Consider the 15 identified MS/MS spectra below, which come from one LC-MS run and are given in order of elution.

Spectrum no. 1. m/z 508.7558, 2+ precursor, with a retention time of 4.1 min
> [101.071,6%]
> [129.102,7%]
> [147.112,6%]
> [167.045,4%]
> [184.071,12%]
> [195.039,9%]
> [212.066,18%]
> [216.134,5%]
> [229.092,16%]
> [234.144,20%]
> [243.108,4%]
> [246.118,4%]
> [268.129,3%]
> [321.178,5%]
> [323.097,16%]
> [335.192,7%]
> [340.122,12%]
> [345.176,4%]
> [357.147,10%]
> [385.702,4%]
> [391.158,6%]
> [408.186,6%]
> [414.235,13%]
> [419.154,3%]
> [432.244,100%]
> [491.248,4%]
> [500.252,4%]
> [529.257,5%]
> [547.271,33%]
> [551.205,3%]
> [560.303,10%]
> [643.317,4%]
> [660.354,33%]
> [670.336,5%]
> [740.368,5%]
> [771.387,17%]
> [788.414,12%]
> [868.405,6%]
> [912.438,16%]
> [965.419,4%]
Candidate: NNQLDPTSK
Confidence: near certain
Modifications: none; Monoisotopic mass: 1015.4934 Da; Measured neutral mass: 1015.497 Da
What each peak is: y1 = 147.112 | y2 = 234.144 | y3 = 335.192 | y4 = 432.244 | y5 = 547.271 | y6 = 660.354 | y7 = 788.414 | b2 = 229.092 | b3 = 357.147 | y1-18 = 129.102 | y2-18 = 216.134 | y4-18 = 414.235 | y5-18 = 529.257 | y7-17 = 771.387 | y7-18^2 = 385.702 | b2-17 = 212.066 | b3-17 = 340.122 | internal NQ = 243.108 | imm(Q) = 101.071

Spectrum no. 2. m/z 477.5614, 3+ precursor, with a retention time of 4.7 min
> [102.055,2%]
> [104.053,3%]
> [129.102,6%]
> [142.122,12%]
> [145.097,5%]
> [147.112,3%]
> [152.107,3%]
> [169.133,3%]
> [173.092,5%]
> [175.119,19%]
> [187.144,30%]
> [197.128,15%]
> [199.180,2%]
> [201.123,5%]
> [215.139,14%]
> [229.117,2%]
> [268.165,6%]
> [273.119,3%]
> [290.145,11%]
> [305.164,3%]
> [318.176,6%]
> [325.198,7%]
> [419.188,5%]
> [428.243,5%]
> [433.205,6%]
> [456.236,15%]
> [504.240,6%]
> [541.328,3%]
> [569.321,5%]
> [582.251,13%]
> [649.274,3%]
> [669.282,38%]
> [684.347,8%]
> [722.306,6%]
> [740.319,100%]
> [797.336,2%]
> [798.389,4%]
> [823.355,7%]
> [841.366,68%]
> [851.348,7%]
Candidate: RPAMLDNEADGNK
Confidence: very likely
Modifications: none; Monoisotopic mass: 1429.6620 Da; Measured neutral mass: 1429.662 Da
What each peak is: y1 = 147.112 | y3 = 318.176 | y4 = 433.205 | y5 = 504.240 | b3 = 325.198 | b4 = 456.236 | b5 = 569.321 | b6 = 684.347 | b7 = 798.389 | y1-18 = 129.102 | a4 = 428.243 | a5 = 541.328 | imm(E) = 102.055 | imm(M) = 104.053

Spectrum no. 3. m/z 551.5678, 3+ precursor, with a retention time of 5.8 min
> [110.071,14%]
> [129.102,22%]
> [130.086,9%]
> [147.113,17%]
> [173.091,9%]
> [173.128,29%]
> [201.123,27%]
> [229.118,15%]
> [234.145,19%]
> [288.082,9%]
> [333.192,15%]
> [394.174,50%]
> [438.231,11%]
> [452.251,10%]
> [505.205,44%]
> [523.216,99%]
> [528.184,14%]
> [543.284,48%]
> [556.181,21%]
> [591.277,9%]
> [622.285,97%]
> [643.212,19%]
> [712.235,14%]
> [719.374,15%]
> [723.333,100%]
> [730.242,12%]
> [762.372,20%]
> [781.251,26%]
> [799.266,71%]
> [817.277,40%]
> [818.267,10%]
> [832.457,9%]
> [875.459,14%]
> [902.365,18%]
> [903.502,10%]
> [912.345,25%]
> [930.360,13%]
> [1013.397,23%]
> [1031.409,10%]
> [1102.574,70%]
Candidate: DGDMHSSSLTVEC[Carbamidomethyl]SK
Confidence: near certain
Modifications: carbamidomethylation on C13; Monoisotopic mass: 1651.6818 Da; Measured neutral mass: 1651.682 Da
What each peak is: y1 = 147.113 | y2 = 234.145 | y3 = 394.174 | y4 = 523.216 | y5 = 622.285 | y6 = 723.333 | b3 = 288.082 | b5 = 556.181 | b6 = 643.212 | b7 = 730.242 | b8 = 817.277 | b9 = 930.360 | b10 = 1031.409 | y1-18 = 129.102 | y1-17 = 130.086 | y4-18 = 505.205 | b7-18 = 712.235 | b8-18 = 799.266 | b9-18 = 912.345 | b10-18 = 1013.397 | a5 = 528.184 | a9 = 902.365 | internal SL-28 = 173.128 | internal SL = 201.123 | internal VE = 229.118 | imm(H) = 110.071

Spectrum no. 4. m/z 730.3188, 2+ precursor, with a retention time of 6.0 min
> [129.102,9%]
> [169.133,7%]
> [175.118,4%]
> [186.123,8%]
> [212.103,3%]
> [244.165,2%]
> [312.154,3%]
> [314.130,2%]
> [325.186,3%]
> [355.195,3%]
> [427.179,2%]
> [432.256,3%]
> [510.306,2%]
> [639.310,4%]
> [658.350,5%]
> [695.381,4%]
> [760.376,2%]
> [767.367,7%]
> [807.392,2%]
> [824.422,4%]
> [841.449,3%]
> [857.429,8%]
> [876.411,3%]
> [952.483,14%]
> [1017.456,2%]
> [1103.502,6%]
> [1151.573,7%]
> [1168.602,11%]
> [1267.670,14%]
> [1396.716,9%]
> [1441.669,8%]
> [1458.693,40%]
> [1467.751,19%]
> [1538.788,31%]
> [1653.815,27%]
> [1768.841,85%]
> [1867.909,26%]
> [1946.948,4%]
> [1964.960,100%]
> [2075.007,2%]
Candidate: SPEEC[Carbamidomethyl]PPLC[Carbamidomethyl]SQR
Confidence: very likely
Modifications: carbamidomethylation on C5 and carbamidomethylation on C9; Monoisotopic mass: 1458.6231 Da; Measured neutral mass: 1458.623 Da
What each peak is: y1 = 175.118 | y6 = 760.376 | y7 = 857.429 | y8 = 1017.456 | b3 = 314.130

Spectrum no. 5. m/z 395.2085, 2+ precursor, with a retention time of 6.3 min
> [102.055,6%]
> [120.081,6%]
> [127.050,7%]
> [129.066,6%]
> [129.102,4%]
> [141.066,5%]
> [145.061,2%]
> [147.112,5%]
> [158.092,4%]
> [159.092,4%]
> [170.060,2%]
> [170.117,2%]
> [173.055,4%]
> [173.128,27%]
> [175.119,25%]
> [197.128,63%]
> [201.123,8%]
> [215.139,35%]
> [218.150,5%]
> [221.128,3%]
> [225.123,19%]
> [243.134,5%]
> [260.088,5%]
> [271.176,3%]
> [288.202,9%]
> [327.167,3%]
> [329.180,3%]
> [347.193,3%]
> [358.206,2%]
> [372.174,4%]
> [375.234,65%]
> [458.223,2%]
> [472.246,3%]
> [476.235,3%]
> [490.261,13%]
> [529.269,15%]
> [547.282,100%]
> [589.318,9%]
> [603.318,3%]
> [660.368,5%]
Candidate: ELGDSLR
Confidence: near certain
Modifications: none; Monoisotopic mass: 788.4028 Da; Measured neutral mass: 788.402 Da
What each peak is: y1 = 175.119 | y2 = 288.202 | y3 = 375.234 | y4 = 490.261 | y5 = 547.282 | y6 = 660.368 | b2 = 243.134 | y1-17 = 158.092 | y2-17 = 271.176 | y3-17 = 358.206 | y4-18 = 472.246 | y5-18 = 529.269 | b2-18 = 225.123 | a1 = 102.055 | a2 = 215.139 | internal GD-28 = 145.061 | internal GD = 173.055 | internal SL-28 = 173.128 | internal SL = 201.123 | internal GDS = 260.088

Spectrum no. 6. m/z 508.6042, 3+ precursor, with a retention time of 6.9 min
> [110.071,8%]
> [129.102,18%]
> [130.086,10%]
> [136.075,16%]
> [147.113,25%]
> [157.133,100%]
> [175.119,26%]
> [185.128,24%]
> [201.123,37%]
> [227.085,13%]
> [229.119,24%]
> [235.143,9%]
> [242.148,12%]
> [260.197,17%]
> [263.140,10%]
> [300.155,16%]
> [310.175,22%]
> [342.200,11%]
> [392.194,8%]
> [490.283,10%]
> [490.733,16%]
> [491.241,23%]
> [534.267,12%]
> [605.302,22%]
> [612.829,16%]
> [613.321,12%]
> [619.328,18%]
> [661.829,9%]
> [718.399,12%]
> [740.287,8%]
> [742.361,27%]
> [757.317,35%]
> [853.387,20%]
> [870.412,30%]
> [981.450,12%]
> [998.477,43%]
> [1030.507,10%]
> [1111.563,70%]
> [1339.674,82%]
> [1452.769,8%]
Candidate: ALDILQQHASHYK
Confidence: near certain
Modifications: none; Monoisotopic mass: 1522.7892 Da; Measured neutral mass: 1522.791 Da
What each peak is: y1 = 147.113 | y2 = 310.175 | y4 = 534.267 | y5 = 605.302 | y6 = 742.361 | y7 = 870.412 | y8 = 998.477 | y9 = 1111.563 | y10^2 = 612.829 | y11 = 1339.674 | y12 = 1452.769 | b2 = 185.128 | b3 = 300.155 | y1-18 = 129.102 | y1-17 = 130.086 | y7-17 = 853.387 | y8-17 = 981.450 | y8-18^2 = 490.733 | y11-17^2 = 661.829 | a2 = 157.133 | internal LD-28 = 201.123 | internal LD = 229.119 | internal LQ = 242.148 | internal LDI = 342.200 | imm(H) = 110.071 | imm(Y) = 136.075

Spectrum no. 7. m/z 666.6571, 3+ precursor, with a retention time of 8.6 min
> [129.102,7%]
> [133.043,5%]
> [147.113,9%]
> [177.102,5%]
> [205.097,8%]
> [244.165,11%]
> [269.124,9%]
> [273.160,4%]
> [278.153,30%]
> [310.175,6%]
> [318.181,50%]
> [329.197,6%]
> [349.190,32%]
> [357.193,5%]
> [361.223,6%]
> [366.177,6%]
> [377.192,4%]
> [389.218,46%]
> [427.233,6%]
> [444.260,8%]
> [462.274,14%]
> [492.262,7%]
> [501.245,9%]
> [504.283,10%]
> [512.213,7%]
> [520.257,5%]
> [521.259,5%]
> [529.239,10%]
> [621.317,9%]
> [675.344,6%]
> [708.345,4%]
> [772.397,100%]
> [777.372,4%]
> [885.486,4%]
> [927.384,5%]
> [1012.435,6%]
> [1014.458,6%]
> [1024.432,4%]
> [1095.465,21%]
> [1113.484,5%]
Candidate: APHAMISSC[Carbamidomethyl]GTIPGNPYPK
Confidence: near certain
Modifications: carbamidomethylation on C9; Monoisotopic mass: 1996.9499 Da; Measured neutral mass: 1996.949 Da
What each peak is: y1 = 147.113 | y2 = 244.165 | y4 = 504.283 | y6 = 675.344 | y7 = 772.397 | y8 = 885.486 | b4 = 377.192 | b6 = 621.317 | b7 = 708.345 | b10 = 1012.435 | b11 = 1113.484 | y1-18 = 129.102 | y3-18 = 389.218 | b8-18 = 777.372 | b11-18 = 1095.465 | internal PGN = 269.124 | internal PGNP = 366.177 | internal PGNPY = 529.239 | imm(C(cam)) = 133.043

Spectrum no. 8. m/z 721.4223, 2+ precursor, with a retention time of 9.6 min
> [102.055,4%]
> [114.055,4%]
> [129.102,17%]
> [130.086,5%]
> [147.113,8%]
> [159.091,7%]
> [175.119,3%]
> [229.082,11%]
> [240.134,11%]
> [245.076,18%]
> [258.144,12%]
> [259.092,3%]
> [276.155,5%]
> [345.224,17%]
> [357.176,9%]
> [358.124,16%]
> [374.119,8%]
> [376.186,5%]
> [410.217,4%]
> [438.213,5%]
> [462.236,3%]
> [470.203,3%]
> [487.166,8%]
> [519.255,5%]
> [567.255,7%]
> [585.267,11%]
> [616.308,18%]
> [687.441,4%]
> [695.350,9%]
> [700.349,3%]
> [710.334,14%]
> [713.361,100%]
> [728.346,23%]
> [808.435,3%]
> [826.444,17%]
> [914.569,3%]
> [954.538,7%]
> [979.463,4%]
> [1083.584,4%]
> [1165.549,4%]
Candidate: ITNAQNITVIVQK
Confidence: very likely
Modifications: none; Monoisotopic mass: 1440.8300 Da; Measured neutral mass: 1440.830 Da
What each peak is: y1 = 147.113 | y6 = 687.441 | y8 = 914.569 | y1-18 = 129.102 | y1-17 = 130.086 | y2-17 = 258.144

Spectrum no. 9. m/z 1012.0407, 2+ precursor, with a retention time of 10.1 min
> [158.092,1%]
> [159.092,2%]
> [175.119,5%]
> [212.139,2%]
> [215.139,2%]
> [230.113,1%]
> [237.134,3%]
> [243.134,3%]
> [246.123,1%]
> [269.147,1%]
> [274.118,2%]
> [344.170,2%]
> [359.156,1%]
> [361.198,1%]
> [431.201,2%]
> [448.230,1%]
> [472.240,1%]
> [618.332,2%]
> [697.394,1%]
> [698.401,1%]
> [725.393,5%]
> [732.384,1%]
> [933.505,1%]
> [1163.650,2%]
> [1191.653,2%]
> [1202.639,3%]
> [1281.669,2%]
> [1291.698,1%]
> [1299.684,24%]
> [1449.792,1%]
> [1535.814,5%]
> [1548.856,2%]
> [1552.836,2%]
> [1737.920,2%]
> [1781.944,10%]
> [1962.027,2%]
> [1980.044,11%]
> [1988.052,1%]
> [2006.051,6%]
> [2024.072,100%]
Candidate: LETGAPRPPATVTNAVSWR
Confidence: very likely
Modifications: none; Monoisotopic mass: 2022.0647 Da; Measured neutral mass: 2022.067 Da
What each peak is: y1 = 175.119 | y2 = 361.198 | y3 = 448.230 | y5 = 618.332 | y6 = 732.384 | b2 = 243.134 | b5 = 472.240 | b7 = 725.393 | b13 = 1291.698 | y1-17 = 158.092 | y2-17 = 344.170 | y3-17 = 431.201 | a2 = 215.139 | a7 = 697.394 | imm(W) = 159.092

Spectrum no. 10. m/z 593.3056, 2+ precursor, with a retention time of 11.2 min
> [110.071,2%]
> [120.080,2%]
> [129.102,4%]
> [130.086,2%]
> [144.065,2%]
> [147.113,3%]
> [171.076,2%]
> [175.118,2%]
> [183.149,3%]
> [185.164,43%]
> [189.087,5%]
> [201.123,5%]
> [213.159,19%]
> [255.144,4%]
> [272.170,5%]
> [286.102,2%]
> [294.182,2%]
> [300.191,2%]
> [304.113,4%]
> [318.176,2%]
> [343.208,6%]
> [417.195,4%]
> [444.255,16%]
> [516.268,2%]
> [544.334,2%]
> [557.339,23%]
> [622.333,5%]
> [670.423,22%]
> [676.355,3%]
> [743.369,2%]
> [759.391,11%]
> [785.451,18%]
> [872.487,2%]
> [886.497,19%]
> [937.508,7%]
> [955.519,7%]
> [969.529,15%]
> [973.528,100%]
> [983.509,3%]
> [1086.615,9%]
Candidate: DTPLHWAAFK
Confidence: very likely
Modifications: none; Monoisotopic mass: 1184.5978 Da; Measured neutral mass: 1184.597 Da
What each peak is: y1 = 147.113 | y2 = 294.182 | y5 = 622.333 | y6 = 759.391 | y8 = 969.529 | y1-18 = 129.102 | y1-17 = 130.086 | a2 = 189.087 | imm(H) = 110.071 | imm(F) = 120.080
Probably mixed in: VLSTDILTAPR/2 at m/z 593.35, with y1 = 175.118 | b2 = 213.159 | y2 = 272.170 | b3 = 300.191 | y3 = 343.208 | y4 = 444.255 | b5 = 516.268 | y5 = 557.339 | y6 = 670.423 | y7 = 785.451 | y8 = 886.497 | y9 = 973.528 | y10 = 1086.615

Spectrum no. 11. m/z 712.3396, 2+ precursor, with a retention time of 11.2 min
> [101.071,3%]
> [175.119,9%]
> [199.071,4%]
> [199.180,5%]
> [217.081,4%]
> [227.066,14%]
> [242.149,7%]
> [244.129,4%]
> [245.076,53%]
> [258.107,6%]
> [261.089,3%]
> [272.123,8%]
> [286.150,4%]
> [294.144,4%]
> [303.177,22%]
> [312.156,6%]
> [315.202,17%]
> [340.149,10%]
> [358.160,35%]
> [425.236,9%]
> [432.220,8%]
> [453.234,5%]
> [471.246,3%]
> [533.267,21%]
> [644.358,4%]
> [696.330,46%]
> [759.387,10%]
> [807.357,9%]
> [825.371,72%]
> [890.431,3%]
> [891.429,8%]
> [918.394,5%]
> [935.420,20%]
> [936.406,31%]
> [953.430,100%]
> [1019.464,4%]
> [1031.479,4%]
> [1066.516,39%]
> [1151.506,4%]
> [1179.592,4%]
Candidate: EDLLQEYTEQR
Confidence: near certain
Modifications: none; Monoisotopic mass: 1422.6627 Da; Measured neutral mass: 1422.665 Da
What each peak is: y1 = 175.119 | y2 = 303.177 | y3 = 432.220 | y4 = 533.267 | y5 = 696.330 | y6 = 825.371 | y7 = 953.430 | y8 = 1066.516 | y9 = 1179.592 | b2 = 245.076 | b3 = 358.160 | b4 = 471.246 | y2-17 = 286.150 | y6-18 = 807.357 | y7-18 = 935.420 | y7-17 = 936.406 | b2-18 = 227.066 | b3-18 = 340.149 | b4-18 = 453.234 | a2 = 217.081 | internal LQ = 242.149 | internal QE = 258.107 | imm(Q) = 101.071

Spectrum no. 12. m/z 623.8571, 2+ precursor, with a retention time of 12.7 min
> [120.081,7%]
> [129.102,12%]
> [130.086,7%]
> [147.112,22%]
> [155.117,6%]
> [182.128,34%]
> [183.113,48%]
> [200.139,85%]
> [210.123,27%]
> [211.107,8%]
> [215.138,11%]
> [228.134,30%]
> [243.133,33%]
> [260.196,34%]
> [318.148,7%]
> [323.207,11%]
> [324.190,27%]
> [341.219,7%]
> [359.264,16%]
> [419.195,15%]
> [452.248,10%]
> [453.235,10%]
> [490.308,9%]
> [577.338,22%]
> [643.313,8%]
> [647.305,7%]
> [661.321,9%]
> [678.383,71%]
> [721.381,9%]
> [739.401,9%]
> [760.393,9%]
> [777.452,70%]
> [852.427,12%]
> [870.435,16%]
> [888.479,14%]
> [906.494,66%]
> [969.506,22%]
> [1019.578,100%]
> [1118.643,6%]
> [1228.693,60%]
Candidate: QVLEVTSMVLK
Confidence: near certain
Modifications: none; Monoisotopic mass: 1245.7003 Da; Measured neutral mass: 1245.700 Da
What each peak is: y1 = 147.112 | y2 = 260.196 | y3 = 359.264 | y4 = 490.308 | y5 = 577.338 | y6 = 678.383 | y7 = 777.452 | y8 = 906.494 | y9 = 1019.578 | y10 = 1118.643 | b2 = 228.134 | b3 = 341.219 | y1-18 = 129.102 | y1-17 = 130.086 | y8-18 = 888.479 | b2-18 = 210.123 | b2-17 = 211.107 | b3-18 = 323.207 | b3-17 = 324.190 | b4-18 = 452.248 | b4-17 = 453.235 | b7-18 = 739.401 | b8-18 = 870.435 | b9-18 = 969.506 | a2 = 200.139 | internal LE-28 = 215.138 | internal LE = 243.133 | internal SMV = 318.148 | internal VTSM = 419.195

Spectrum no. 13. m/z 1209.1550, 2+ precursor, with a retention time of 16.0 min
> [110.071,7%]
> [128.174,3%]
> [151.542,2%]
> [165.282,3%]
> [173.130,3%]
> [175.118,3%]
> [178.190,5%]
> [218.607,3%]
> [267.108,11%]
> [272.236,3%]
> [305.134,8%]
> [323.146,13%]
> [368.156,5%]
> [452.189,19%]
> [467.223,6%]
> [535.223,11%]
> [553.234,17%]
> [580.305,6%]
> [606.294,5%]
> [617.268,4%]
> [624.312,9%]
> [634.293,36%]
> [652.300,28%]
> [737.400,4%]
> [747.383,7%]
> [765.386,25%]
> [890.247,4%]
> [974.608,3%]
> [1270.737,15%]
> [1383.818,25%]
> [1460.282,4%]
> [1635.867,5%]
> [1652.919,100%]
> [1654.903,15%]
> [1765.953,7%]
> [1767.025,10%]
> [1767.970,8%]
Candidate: GQHETVIPGDLPLIQEVTTTLR
Confidence: very likely
Modifications: none; Monoisotopic mass: 2416.2962 Da; Measured neutral mass: 2416.295 Da
What each peak is: y1 = 175.118 | y11 = 1270.737 | y12 = 1383.818 | y15 = 1652.919 | b3 = 323.146 | b4 = 452.189 | b5 = 553.234 | b6 = 652.300 | b7 = 765.386 | b3-18 = 305.134 | b5-18 = 535.223 | b6-18 = 634.293 | b7-18 = 747.383 | a6 = 624.312 | internal HE = 267.108 | internal HET = 368.156 | internal HETV = 467.223 | imm(H) = 110.071

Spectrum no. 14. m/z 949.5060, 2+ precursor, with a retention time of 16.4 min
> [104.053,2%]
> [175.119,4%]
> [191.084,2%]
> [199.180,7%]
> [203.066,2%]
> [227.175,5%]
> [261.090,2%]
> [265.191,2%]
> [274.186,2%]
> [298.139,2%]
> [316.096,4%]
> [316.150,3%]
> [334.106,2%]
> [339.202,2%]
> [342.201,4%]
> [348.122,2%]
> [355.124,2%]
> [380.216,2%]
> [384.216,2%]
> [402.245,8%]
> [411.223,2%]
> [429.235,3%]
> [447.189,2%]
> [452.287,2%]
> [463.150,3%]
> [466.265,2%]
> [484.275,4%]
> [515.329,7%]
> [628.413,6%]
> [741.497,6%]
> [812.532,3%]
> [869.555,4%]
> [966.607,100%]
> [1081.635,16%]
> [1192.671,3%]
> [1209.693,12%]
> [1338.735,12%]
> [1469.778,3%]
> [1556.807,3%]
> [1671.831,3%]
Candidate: LLDSMEQDPGALLLGAVR
Confidence: near certain
Modifications: none; Monoisotopic mass: 1896.9979 Da; Measured neutral mass: 1896.997 Da
What each peak is: y1 = 175.119 | y2 = 274.186 | y4 = 402.245 | y5 = 515.329 | y6 = 628.413 | y7 = 741.497 | y8 = 812.532 | y9 = 869.555 | y10 = 966.607 | y11 = 1081.635 | y12 = 1209.693 | y13 = 1338.735 | y14 = 1469.778 | y15 = 1556.807 | y16 = 1671.831 | b2 = 227.175 | b3 = 342.201 | b4 = 429.235 | y12-17 = 1192.671 | b4-18 = 411.223 | a2 = 199.180 | internal DS = 203.066 | internal ME = 261.090 | internal LDS-18 = 298.139 | internal DSM-18 = 316.096 | internal LDS = 316.150 | internal DSM = 334.106 | internal PGAL = 339.202 | internal SME = 348.122 | internal LDSM = 447.189 | internal PGALL = 452.287 | internal DSME = 463.150 | imm(M) = 104.053

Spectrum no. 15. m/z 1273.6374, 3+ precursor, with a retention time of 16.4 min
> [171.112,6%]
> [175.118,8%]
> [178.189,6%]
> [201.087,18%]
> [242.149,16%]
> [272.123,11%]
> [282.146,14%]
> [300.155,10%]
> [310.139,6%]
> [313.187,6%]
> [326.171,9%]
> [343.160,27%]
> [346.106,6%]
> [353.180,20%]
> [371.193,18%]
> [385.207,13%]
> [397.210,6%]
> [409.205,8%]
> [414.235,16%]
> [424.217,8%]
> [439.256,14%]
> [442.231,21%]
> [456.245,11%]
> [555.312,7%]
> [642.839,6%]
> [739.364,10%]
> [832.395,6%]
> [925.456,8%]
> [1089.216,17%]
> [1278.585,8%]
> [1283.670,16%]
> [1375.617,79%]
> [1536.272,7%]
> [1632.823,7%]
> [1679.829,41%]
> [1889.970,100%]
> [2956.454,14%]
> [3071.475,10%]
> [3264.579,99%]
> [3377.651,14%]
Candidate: EAVAALPPDVTTQSVMGFDPLPPSDTIYSYVRPER
Confidence: very likely
Modifications: none; Monoisotopic mass: 3817.8873 Da; Measured neutral mass: 3817.890 Da
What each peak is: y1 = 175.118 | y10 = 1283.670 | y14 = 1679.829 | y16 = 1889.970 | y29 = 3264.579 | y30 = 3377.651 | b2 = 201.087 | b3 = 300.155 | b4 = 371.193 | b5 = 442.231 | b6 = 555.312 | b3-18 = 282.146 | b4-18 = 353.180 | b5-18 = 424.217 | a5 = 414.235 | internal AV = 171.112 | internal AVA = 242.149 | internal PPD = 310.139 | internal AVAA = 313.187 | internal DPL = 326.171 | internal PPDV = 409.205

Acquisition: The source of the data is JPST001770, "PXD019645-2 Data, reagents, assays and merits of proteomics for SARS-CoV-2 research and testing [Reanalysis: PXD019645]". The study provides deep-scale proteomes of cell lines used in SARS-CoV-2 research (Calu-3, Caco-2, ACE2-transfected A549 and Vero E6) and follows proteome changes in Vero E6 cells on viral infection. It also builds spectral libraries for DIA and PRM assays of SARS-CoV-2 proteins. Cleaved with trypsin. Acquisition was done on Orbitrap Fusion Lumos.